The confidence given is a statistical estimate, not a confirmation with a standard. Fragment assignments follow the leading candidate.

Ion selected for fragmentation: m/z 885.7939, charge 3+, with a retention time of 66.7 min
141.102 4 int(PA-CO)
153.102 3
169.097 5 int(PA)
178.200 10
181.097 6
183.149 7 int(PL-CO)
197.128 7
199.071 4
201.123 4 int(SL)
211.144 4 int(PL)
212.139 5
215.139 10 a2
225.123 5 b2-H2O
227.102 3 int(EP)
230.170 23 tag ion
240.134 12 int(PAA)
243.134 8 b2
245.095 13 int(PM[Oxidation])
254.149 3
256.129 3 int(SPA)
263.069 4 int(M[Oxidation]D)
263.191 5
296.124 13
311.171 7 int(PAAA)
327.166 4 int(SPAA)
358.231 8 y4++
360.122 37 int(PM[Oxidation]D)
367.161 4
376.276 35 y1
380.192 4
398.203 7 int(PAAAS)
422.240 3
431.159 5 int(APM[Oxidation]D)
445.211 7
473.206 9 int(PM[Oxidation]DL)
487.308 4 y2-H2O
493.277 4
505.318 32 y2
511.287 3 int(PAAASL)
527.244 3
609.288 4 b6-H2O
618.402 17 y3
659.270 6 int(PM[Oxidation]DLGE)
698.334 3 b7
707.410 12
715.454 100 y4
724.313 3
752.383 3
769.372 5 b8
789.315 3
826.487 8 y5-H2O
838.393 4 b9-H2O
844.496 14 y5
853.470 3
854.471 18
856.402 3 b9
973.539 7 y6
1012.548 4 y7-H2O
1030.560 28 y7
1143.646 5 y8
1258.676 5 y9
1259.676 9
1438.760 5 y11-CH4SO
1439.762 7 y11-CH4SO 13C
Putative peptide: ELESPAAASLLAPM[Oxidation]DLGEEPLEK[TMT6plex] (0.95) or ELESPAAASLLAP[Oxidation]MDLGEEPLEK[TMT6plex] (0.05)
Positional isomers that this scan does not fully resolve.
PTMs: oxidation on M14 and a TMT 6/10/11-plex tag on K23; Share of listed intensity explained: 79%; Bond coverage: 13 of 22; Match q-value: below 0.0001; Source protein: Ectonucleotide pyrophosphatase/phosphodiesterase family member 1 (Enpp1, P06802); Location: 22-44; Taxon: Mus musculus; Residues whose order the peaks leave open: E1-L2, E3-A7, L10-M14

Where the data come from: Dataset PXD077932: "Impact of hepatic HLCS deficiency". The sample was sourced from Mus musculus. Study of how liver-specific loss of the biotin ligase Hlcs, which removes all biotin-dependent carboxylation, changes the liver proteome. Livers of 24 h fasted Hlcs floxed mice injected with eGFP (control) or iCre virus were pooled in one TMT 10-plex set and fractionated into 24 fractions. Experimental condition: run type: fraction series; material: liver; genotype: Hlcs floxed; time: 24 h fasted; tmt mix: eGFP-injected control and iCre-injected Hlcs liver knockout; fraction: 24. The proteins underwent trypsin digestion. The fragmentation method was HCD, and the measurements were made on Orbitrap Fusion Lumos.